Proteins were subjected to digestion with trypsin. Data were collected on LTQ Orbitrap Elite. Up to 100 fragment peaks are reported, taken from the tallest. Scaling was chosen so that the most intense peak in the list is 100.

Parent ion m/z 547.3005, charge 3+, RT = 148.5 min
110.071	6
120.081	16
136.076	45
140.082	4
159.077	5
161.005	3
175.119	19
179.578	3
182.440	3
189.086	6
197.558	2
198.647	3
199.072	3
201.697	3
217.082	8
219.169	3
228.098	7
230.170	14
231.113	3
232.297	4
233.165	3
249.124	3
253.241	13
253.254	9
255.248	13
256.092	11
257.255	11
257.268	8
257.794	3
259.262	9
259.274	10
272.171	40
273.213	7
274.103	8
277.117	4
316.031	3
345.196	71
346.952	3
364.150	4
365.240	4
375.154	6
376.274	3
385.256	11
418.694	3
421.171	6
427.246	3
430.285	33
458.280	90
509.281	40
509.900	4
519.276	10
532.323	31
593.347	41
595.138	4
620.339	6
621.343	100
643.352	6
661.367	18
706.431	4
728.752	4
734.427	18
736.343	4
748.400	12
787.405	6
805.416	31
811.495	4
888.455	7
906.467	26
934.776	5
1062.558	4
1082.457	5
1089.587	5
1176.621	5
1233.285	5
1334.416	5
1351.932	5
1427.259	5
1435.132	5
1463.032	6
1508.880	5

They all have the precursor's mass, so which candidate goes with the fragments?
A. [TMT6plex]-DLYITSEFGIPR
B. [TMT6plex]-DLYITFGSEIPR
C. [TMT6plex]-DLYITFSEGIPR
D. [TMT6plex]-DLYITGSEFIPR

D = [TMT6plex]-DLYITGSEFIPR.

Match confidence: 0.99
Identified fragments:
| m/z | ion |
|---|---|
| 120.08 | F immonium |
| 136.08 | Y immonium |
| 159.08 | int TG |
| 175.12 | y1 |
| 189.09 | int SE-CO |
| 199.07 | int SE-H2O |
| 217.08 | int SE |
| 230.17 | intact tag |
| 249.12 | int EF-CO |
| 256.09 | int GSE-H2O |
| 272.17 | y2 |
| 274.10 | int GSE |
| 277.12 | int EF |
| 345.20 | b1 |
| 364.15 | int SEF |
| 385.26 | y3 |
| 421.17 | int GSEF |
| 430.29 | a2 |
| 458.28 | b2 |
| 532.32 | y4 |
| 593.35 | a3 |
| 621.34 | b3 |
| 643.35 | y5-H2O |
| 661.37 | y5 |
| 706.43 | a4 |
| 734.43 | b4 |
| 748.40 | y6 |
| 787.41 | y7-H2O |
| 805.42 | y7 |
| 888.46 | y8-H2O |
| 906.47 | y8 |